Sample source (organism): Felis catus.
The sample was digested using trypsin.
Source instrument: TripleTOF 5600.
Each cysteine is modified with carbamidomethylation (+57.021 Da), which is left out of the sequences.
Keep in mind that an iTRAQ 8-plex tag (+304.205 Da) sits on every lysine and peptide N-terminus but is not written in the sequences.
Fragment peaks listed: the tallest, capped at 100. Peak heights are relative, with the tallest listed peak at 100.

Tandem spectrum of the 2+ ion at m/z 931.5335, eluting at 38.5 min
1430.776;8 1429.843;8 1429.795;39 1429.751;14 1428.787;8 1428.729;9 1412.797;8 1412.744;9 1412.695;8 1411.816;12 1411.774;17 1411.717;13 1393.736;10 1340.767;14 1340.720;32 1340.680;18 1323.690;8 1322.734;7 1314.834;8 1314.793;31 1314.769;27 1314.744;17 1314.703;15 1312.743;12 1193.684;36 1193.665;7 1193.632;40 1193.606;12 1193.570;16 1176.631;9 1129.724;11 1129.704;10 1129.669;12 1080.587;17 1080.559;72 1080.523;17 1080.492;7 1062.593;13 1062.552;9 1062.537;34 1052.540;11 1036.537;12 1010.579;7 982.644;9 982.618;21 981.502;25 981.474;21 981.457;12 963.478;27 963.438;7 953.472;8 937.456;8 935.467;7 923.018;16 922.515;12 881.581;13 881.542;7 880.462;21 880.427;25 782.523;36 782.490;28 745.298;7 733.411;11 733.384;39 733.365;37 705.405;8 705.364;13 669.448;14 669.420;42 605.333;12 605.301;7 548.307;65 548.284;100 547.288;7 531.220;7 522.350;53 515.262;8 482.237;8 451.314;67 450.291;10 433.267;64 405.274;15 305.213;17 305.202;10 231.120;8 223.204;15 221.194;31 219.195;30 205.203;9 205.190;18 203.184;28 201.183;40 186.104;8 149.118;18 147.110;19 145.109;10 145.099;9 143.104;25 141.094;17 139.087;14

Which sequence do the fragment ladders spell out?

Precursor: m/z 931.5335; charge: 2+; neutral mass: 1861.052 Da.

Beginning at water plus a proton (19.018), read the y ions from the C-terminus:
y1 451.314: +432.296 = K(+304.21)
y2 522.350: +71.036 = A
y3 669.420: +147.070 = F
y4 782.523: +113.103 = L/I
y5 881.581: +99.058 = V
y6 982.618: +101.037 = T
y7 1129.704: +147.086 = F
y9 1314.769: +185.065 = possibly A + N, or G + Q (order not shown)
y10 1429.795: +115.026 = D
Spacing between the final y ion and MH+: 432.26 = Q with the terminal +304.21

From the N-terminus, the b series, with one proton (1.007) as its origin:
b1 433.267: +432.260 = Q with the terminal +304.21
b2 548.307: +115.040 = D
b4 733.384: +185.077 = possibly A + N, or G + Q (order not shown)
b5 880.462: +147.078 = F
b6 981.502: +101.040 = T
b7 1080.559: +99.057 = V
b8 1193.632: +113.073 = L/I
b9 1340.720: +147.088 = F
b10 1411.774: +71.054 = A
Beyond the last b ion, up to the whole peptide (MH+, less water): 432.28 = K(+304.21)

Sequence with mass gaps: QD[185.077]FTVLFAK. L stands for leucine or isoleucine, which have the same mass.

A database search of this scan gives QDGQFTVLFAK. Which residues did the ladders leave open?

GQ accounts for the 185.077 gap (calc. 185.080).
Total: 1861.056 Da calculated, 1861.052 Da from the precursor.

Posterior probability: 0.99
Fragment ions:
cleaved tag: 305.213
a1: 405.274
b1: 433.267
y1: 451.314
y2: 522.350
b2: 548.307
y3: 669.420
b4: 733.384
y4: 782.523
b5: 880.462
y5: 881.581
p-H2O++: 922.515
p-NH3++: 923.018
b6-H2O: 963.478
b6: 981.502
y6: 982.618
b7-H2O: 1062.552
b7: 1080.559
y7: 1129.704
b8-NH3: 1176.631
b8: 1193.632
y9: 1314.769
b9-NH3: 1323.690
b9: 1340.720
b10-H2O: 1393.736
b10: 1411.774
y10-NH3: 1412.797
y10: 1429.795